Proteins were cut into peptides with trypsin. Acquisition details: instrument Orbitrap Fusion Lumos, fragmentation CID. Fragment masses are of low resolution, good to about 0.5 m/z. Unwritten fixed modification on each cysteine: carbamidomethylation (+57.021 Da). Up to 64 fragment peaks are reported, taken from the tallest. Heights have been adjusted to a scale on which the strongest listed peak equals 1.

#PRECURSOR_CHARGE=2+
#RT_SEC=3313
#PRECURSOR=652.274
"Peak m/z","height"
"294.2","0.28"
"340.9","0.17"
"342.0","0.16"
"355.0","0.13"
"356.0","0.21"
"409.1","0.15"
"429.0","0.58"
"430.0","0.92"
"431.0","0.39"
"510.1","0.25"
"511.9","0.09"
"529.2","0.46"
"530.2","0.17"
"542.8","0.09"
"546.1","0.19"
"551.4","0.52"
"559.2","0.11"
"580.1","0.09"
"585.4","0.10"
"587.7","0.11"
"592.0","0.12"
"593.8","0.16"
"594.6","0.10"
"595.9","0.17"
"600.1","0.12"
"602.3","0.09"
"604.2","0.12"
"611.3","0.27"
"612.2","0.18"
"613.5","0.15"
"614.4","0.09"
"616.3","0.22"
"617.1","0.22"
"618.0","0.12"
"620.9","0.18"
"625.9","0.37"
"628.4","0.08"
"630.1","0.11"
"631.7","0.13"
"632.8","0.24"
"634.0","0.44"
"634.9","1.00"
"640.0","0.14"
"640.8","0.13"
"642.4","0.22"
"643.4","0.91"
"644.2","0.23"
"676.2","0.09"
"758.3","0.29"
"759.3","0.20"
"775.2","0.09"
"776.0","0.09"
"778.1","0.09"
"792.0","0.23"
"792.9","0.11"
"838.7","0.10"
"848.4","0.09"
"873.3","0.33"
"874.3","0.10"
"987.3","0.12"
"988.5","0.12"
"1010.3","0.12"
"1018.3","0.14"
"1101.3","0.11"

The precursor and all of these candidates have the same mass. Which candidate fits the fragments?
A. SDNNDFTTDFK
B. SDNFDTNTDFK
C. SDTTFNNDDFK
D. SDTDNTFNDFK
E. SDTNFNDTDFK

Answer: A, SDNNDFTTDFK.

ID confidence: near certain
Identified fragments: 294.2 [y2], 409.1 [y3], 510.1 [y4], 611.3 [y5], 758.3 [y6], 873.3 [y7], 987.3 [y8], 1101.3 [y9], 551.4 [y9++], 546.1 [b5], 1010.3 [b9], 676.2 [b6-NH3], 643.4 [prec-H2O++], 874.3 [y7 isotope]